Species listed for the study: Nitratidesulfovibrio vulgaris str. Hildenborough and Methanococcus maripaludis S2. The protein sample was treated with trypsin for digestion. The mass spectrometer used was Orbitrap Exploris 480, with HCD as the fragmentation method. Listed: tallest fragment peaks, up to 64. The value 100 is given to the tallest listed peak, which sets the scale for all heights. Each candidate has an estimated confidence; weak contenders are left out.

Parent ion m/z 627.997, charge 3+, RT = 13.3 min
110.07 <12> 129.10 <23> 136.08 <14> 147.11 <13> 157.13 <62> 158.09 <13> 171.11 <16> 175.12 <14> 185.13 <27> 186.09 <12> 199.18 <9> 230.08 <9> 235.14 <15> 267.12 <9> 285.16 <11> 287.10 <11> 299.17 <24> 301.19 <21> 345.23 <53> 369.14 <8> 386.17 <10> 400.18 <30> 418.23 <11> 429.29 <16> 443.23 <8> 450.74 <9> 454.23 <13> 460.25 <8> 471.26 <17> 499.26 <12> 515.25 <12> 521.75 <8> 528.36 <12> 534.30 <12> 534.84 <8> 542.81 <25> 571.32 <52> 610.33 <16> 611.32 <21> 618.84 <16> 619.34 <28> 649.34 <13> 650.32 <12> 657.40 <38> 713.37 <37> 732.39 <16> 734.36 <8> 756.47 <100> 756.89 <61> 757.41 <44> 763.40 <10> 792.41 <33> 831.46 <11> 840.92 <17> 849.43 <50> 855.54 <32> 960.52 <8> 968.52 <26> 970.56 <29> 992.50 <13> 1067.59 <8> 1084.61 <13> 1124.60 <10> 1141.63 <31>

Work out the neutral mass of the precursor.
Taking the proton mass 1.00728 off the m/z and then multiplying by 3 gives 1880.969 Da.

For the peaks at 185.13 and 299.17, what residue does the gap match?
Between the peaks lies a gap of 114.04, matching asparagine (N), for which the residue mass is 114.04.

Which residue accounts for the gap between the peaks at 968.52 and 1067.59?
gap=99.07; residue=valine (V); residue mass=99.07

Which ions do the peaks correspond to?
147.11 y_1 +K
418.23 y_4 +AAE
732.39 y_7 +AKD
831.46 y_8 +V
968.52 y_9 +H
1067.59 y_10 +V
534.30 y_10++
649.34 y_12++ +TE
713.37 y_14++ +GA
756.89 y_15++ +S
792.41 y_16++ +A
849.43 y_17++ +N
185.13 b_2 +AL
299.17 b_3 +N
611.32 b_13++
129.10 y_1-H2O
515.25 y_5-H2O
840.92 y_17-NH3++
157.13 a_2
110.07 H immonium

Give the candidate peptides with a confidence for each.
ALNASGATEVHVAKDAAEK
Confidence: secure
Another precursor seems to contribute: IGNDVVEVKGPK/2 at m/z 627.86, with b_2 171.11, b_3 285.16, y_3 301.19, b_4 400.18, y_4 429.29, b_5 499.26, y_6 657.40, y_7 756.47, y_8 855.54, y_9 970.56, y_10 1084.61, y_11 1141.63